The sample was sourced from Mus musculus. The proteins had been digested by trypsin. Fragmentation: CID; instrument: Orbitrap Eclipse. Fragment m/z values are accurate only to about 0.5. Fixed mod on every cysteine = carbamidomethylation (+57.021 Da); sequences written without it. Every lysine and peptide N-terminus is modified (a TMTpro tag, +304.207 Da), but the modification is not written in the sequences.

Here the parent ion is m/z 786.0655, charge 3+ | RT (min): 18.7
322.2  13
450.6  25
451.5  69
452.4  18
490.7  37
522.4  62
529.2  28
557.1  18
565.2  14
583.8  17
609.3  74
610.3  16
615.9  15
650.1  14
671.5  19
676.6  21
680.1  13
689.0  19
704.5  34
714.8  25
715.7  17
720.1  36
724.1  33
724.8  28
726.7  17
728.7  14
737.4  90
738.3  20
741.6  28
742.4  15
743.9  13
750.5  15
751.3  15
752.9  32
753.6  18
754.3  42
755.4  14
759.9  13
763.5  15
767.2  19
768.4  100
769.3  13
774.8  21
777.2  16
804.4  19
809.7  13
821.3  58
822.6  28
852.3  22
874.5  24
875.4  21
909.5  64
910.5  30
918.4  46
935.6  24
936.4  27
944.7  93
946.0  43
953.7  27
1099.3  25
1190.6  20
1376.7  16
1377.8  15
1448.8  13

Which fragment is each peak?
y1 451.5
y2 522.4
y3 609.3
y6 852.3
y7 909.5
y8++ 490.7
y10++ 583.8
y12++ 676.6
y14++ 768.4
b6 821.3
b10 1190.6
b12 1376.7
b12++ 689.0
b13++ 724.1
b14++ 752.9
b14-H2O++ 743.9
b19-H2O++ 944.7
y13++ or b5 720.1
b17++ or y16-H2O++ 874.5
b7 or b18++ 918.4
y1 M+1 452.4
y3 M+1 610.3
y7 M+1 910.5
b12 M+1 1377.8

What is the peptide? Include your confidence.
AGGTETPSANGEAGGGESAK
Chance of being right: 0.99

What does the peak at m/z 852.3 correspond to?
What appears at m/z 852.3 is y6, namely the last 6 residues (GGESAK), charge 1+.